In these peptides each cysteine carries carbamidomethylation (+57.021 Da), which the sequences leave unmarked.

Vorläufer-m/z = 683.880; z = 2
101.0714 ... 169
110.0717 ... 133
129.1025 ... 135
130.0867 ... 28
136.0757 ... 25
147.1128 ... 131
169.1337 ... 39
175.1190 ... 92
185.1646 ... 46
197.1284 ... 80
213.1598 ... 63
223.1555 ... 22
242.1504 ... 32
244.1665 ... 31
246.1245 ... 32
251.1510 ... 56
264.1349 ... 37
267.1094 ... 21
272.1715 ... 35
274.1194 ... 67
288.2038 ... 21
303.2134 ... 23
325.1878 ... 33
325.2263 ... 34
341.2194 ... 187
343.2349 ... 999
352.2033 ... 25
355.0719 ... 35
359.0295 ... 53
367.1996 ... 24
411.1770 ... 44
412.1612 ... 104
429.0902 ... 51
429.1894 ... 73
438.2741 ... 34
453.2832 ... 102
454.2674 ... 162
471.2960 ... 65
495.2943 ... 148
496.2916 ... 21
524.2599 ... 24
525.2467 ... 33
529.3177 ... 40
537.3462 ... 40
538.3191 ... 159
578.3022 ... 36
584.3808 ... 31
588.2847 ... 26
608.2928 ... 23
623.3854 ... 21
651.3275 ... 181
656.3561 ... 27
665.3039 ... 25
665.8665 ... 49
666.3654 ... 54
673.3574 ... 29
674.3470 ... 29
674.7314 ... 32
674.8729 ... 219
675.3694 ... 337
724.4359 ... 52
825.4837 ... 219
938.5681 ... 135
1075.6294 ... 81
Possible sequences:
- QYHLTTKPGPPK	high
Elemental formula: C63H99N17O17; Theoretical neutral mass: 1365.7405 Da; Share of listed intensity explained: 50%; Cleavages seen: 9 of 11; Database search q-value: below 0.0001; From protein: Zinc finger CCHC domain-containing protein 7 (ZCCHC7, Q8N3Z6); Precursor neutral mass: 1365.745 Da; Residues the ladder does not order: Q1-Y2, P8-G9
Peaks accounted for: 147.11 -> y1+ +K, 244.17 -> y2+ +P, 341.22 -> y3+ +P, 495.29 -> y5+ +PG, 623.39 -> y6+ +K, 724.44 -> y7+ +T, 825.48 -> y8+ +T, 938.57 -> y9+ +L, 1075.63 -> y10+ +H, 538.32 -> y10++, 429.19 -> b3+ +QYH, 129.10 -> y1-H2O+, 130.09 -> y1-NH3+, 529.32 -> y10-H2O++, 274.12 -> b2-H2O+, 411.18 -> b3-H2O+, 412.16 -> b3-NH3+, 524.26 -> b4-H2O+, 525.25 -> b4-NH3+, 101.07 -> a1+, 264.13 -> a2+, 674.87 -> parent-H2O++, 675.37 -> parent-NH3++, 223.16 -> int HL-CO, 251.15 -> int HL, 110.07 -> H immonium, 136.08 -> Y immonium

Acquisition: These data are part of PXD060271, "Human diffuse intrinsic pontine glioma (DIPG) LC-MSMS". Species sampled: Homo sapiens. Digestion: trypsin. Mass spectrometer: Q Exactive HF. Fragmentation method: HCD.